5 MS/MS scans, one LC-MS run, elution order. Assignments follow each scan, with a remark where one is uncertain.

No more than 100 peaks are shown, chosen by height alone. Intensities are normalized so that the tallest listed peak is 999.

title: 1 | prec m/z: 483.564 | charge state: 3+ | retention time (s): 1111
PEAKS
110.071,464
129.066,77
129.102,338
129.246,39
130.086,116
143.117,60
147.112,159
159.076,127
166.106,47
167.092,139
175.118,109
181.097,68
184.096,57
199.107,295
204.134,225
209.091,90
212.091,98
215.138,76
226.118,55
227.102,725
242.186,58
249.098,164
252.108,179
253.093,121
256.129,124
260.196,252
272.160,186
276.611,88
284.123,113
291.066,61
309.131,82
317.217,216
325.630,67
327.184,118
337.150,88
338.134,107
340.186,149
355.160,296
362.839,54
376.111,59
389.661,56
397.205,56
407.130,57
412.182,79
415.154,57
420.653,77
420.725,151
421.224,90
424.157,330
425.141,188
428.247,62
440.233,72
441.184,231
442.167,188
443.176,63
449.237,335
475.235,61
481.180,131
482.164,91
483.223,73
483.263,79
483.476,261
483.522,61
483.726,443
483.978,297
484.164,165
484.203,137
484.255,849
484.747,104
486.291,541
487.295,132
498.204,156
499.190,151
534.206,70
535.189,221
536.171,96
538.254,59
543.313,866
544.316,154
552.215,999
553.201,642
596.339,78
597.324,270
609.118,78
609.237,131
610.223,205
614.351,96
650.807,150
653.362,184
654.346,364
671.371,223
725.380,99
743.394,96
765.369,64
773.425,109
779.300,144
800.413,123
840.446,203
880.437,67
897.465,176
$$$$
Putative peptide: HNGDQPEQPE[Carbamidomethyl]LK
Confidence: fair, 70%
Competing matches: another sequence or form [speculative, 30%]
Labelled peaks: 110.071 (immonium H), 129.102 (y1-18), 130.086 (y1-17), 147.112 (y1), 242.186 (y2-18), 252.108 (b2), 260.196 (y2), 272.160 (y4^2), 276.611 (b5^2), 309.131 (b3), 327.184 (y5-18^2), 337.150 (int. QPE-18), 355.160 (int. QPE), 389.661 (b7^2), 397.205 (int. PE[Carbamidomethyl]L), 407.130 (b4-17), 412.182 (int. QPE[Carbamidomethyl]), 415.154 (int. NGDQ), 424.157 (b4), 428.247 (y3-18), 440.233 (y7-18^2), 449.237 (y7^2), 483.223 (int. QPEQ), 534.206 (b5-18), 535.189 (b5-17), 543.313 (y4), 544.316 (y4 isotope), 552.215 (b5), 653.362 (y5-18), 654.346 (y5-17), 671.371 (y5), 800.413 (y6), 880.437 (y7-17), 897.465 (y7)

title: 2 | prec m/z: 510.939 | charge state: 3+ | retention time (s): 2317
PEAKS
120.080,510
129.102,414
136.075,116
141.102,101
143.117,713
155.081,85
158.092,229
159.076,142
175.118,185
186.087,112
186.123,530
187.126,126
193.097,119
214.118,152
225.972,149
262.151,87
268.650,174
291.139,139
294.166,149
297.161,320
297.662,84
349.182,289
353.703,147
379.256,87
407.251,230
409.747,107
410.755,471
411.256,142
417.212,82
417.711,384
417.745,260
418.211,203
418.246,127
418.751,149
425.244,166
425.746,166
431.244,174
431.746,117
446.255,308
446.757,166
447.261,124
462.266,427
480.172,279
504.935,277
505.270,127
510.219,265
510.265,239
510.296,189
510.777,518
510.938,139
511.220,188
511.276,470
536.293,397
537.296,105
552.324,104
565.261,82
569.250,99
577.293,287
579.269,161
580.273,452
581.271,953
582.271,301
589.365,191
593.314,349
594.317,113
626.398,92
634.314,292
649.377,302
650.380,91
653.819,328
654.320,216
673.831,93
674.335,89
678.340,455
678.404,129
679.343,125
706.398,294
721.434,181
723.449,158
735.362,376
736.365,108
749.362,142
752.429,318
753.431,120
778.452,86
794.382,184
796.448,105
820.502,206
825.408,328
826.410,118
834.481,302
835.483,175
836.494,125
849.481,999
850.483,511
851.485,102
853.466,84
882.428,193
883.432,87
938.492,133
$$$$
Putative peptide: RHIE[Carbamidomethyl]IFTDLSSR
Confidence: tentative, 55%
Competing matches: RHIEIFTD[Carbamidomethyl]LSSR [speculative, 15%]; another sequence or form [speculative, 30%]
Labelled peaks (first sequence): 120.080 (immonium F), 158.092 (y1-17), 175.118 (y1), 262.151 (y2), 294.166 (b2), 297.161 (b4^2), 297.662 (b4^2 isotope), 349.182 (y3), 353.703 (b5^2), 379.256 (a3), 407.251 (b3), 462.266 (y4), 504.935 (precursor-18^3), 505.270 (precursor-18^3 isotope), 510.938 (precursor^3), 577.293 (y5), 593.314 (b4), 594.317 (b4 isotope), 678.340 (y6), 678.404 (a5), 679.343 (y6 isotope), 706.398 (b5), 825.408 (y7), 826.410 (y7 isotope), 853.466 (b6), 938.492 (y8)

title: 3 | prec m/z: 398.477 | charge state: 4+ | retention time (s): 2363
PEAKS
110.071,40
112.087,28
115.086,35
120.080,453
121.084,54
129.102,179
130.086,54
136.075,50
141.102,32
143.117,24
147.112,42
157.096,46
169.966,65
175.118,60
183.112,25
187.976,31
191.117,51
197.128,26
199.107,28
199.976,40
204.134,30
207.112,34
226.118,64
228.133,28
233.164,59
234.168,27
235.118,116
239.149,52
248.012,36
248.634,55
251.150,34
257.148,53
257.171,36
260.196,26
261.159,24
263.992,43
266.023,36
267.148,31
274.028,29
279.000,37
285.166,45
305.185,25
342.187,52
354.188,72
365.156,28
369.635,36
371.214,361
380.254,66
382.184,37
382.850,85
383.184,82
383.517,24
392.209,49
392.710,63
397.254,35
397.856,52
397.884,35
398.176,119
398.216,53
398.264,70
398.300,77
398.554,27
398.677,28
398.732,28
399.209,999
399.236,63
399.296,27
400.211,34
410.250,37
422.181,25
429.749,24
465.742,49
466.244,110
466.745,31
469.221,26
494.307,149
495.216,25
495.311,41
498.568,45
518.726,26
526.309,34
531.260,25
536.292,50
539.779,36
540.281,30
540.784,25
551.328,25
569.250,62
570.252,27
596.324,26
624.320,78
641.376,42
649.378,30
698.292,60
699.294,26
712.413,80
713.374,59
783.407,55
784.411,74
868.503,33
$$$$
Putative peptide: [Carbamidomethyl]-RANPQVGVAFPHIK
Confidence: good, 90%
Competing matches: none found
Bonds covered: 9 of 13
Protein match: X-ray repair cross-complementing protein 5 (XRCC5, P13010)
Location: 400-413
Species: Homo sapiens
Labelled peaks: 110.071 (immonium H), 112.087 (immonium R-17), 120.080 (immonium F), 121.084 (immonium F isotope), 129.102 (y1-18), 130.086 (y1-17), 147.112 (y1), 228.133 (int. GVA), 248.634 (b4^2), 257.171 (a2), 260.196 (y2), 285.166 (b2), 371.214 (a3), 382.184 (b3-17), 494.307 (y4), 495.311 (y4 isotope), 596.324 (a5), 624.320 (b5), 641.376 (y5), 712.413 (y6), 868.503 (y8)

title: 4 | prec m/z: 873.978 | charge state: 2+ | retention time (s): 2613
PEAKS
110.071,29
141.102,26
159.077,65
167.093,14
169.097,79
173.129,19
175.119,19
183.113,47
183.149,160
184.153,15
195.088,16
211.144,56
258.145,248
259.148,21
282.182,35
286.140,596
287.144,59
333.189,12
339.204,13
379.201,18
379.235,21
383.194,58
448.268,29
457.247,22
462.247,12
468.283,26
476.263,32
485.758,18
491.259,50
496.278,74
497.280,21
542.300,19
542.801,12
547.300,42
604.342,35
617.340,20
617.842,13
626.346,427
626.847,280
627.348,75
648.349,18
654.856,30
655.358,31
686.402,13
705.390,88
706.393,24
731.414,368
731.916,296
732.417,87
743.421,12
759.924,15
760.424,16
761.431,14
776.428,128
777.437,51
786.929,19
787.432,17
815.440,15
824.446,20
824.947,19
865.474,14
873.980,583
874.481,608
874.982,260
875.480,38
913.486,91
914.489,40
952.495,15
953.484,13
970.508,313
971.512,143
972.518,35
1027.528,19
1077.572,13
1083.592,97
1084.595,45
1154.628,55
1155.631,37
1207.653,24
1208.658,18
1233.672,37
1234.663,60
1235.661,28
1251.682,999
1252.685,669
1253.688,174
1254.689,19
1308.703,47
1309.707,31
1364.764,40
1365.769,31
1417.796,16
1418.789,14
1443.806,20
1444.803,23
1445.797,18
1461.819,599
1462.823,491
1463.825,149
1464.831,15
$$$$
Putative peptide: VE[Carbamidomethyl]PIPAIGHATLGTASR
Confidence: fair, 75%
Competing matches: another sequence or form [speculative, 25%]
Labelled peaks: 110.071 (immonium H), 141.102 (int. PA-28), 159.077 (int. GT), 167.093 (int. GH-28), 169.097 (int. PA), 175.119 (y1), 183.149 (int. PI-28), 184.153 (int. PI-28 isotope), 195.088 (int. GH), 211.144 (int. PI), 258.145 (a2), 259.148 (a2 isotope), 282.182 (int. IPA), 286.140 (b2), 287.144 (b2 isotope), 333.189 (y3), 339.204 (int. PAIG), 379.235 (int. PIPA), 383.194 (b3), 457.247 (y9^2), 468.283 (a4), 476.263 (int. PAIGH), 485.758 (y10^2), 491.259 (y5), 496.278 (b4), 497.280 (b4 isotope), 542.300 (y11^2), 542.801 (y11^2 isotope), 547.300 (int. PAIGHA), 604.342 (y6), 617.340 (y13-18^2), 617.842 (y13-18^2 isotope), 626.346 (y13^2), 626.847 (y13^2 isotope), 627.348 (y13^2 2nd isotope), 705.390 (y7), 706.393 (y7 isotope), 731.414 (y15^2), 731.916 (y15^2 isotope), 732.417 (y15^2 2nd isotope), 776.428 (y8), 777.437 (y8 isotope), 786.929 (b16^2), 787.432 (b16^2 isotope), 815.440 (y16-18^2), 824.446 (y16^2), 824.947 (y16^2 isotope), 865.474 (precursor-17^2), 873.980 (precursor^2), 874.481 (precursor^2 isotope), 874.982 (precursor^2 2nd isotope), 875.480 (precursor^2 3rd isotope), 913.486 (y9), 914.489 (y9 isotope), 952.495 (y10-18), 953.484 (y10-17), 970.508 (y10), 971.512 (y10 isotope), 972.518 (y10 2nd isotope), 1083.592 (y11), 1084.595 (y11 isotope), 1154.628 (y12), 1155.631 (y12 isotope), 1233.672 (y13-18), 1234.663 (y13-17), 1235.661 (y13-17 isotope), 1251.682 (y13), 1252.685 (y13 isotope), 1253.688 (y13 2nd isotope), 1254.689 (y13 3rd isotope), 1364.764 (y14), 1365.769 (y14 isotope), 1443.806 (y15-18), 1444.803 (y15-17), 1445.797 (y15-17 isotope), 1461.819 (y15), 1462.823 (y15 isotope), 1463.825 (y15 2nd isotope), 1464.831 (y15 3rd isotope)

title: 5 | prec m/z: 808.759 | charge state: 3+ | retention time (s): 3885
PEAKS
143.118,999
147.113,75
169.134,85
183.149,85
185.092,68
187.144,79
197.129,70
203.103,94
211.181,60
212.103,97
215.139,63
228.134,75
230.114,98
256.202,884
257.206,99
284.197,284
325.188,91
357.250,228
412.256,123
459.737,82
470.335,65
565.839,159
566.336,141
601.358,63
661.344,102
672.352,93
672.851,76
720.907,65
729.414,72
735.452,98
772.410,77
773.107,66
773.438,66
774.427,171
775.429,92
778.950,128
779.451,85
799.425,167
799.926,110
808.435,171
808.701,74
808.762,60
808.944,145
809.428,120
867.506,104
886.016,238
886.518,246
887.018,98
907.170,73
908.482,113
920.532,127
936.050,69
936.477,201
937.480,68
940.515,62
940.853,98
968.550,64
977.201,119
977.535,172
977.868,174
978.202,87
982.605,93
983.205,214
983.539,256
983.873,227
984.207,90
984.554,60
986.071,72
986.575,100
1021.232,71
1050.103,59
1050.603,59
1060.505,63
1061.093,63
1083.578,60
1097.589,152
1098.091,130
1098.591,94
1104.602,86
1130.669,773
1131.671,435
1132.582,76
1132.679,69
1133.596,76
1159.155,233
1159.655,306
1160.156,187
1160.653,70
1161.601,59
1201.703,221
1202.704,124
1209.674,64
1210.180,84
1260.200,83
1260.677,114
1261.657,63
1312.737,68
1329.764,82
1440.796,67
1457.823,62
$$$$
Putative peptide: TEDGEGIVIALSVD[Carbamidomethyl]TPPAAVREK
Confidence: speculative, 30%
Competing matches: another sequence or form [fair, 70%]
Labelled peaks: 147.113 (y1), 203.103 (a2), 808.762 (precursor^3), 867.506 (y8), 968.550 (y9), 1097.589 (y21^2), 1098.091 (y21^2 isotope), 1098.591 (y21^2 2nd isotope)

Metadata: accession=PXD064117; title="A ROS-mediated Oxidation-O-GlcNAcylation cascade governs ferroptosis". Sample from Homo sapiens. Recorded for this sample: material: immunoprecipitated FOXK2 protein; extract: FOXK2 immunoprecipitation, S-Trap digest. Digest: trypsin. Spectra were recorded on Orbitrap Fusion Lumos using HCD fragmentation.